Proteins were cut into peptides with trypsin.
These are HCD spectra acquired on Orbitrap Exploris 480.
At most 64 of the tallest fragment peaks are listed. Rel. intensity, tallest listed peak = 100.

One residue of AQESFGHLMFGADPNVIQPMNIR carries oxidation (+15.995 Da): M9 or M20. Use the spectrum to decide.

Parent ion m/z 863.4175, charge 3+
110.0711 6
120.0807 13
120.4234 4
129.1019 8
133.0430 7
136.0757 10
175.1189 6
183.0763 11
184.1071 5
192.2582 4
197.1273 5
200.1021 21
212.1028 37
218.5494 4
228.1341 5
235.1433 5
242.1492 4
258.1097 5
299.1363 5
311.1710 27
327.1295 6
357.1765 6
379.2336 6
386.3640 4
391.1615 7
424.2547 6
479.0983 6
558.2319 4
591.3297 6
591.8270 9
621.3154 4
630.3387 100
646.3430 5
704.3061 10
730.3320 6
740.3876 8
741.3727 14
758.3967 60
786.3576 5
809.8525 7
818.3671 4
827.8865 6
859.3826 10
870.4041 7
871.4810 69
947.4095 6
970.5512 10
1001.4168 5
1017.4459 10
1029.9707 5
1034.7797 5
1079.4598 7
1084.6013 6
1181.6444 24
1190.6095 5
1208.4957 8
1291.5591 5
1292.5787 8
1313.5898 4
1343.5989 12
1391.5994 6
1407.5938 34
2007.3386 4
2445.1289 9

What is seen for y5 at 630.3387, y6 at 758.3967 and y7 at 871.4810 fits M9 and does not fit M20. The modification is located at M9, i.e. AQESFGHLM[+15.9949]FGADPNVIQPMNIR.

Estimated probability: 99%
Fragment annotation: 175.12: y1 | 630.34: y5 | 758.40: y6 | 871.48: y7 | 970.55: y8 | 1084.60: y9 | 1181.64: y10 | 591.33: y10 2+ | 200.10: b2 | 870.40: b8 | 1017.45: b9 | 1292.58: b12 | 1407.59: b13 | 704.31: b13 2+ | 809.85: b15 2+ | 859.38: b16 2+ | 741.37: y6-NH3 | 183.08: b2-NH3 | 1343.60: b13-CH4SO | 184.11: internal PN-CO | 212.10: internal PN | 228.13: internal NI | 242.15: internal IQ | 258.11: internal QE | 311.17: internal PNV | 327.13: internal DPN | 391.16: internal FGAD | 424.25: internal PNVI | 110.07: imm(H) | 120.08: imm(F)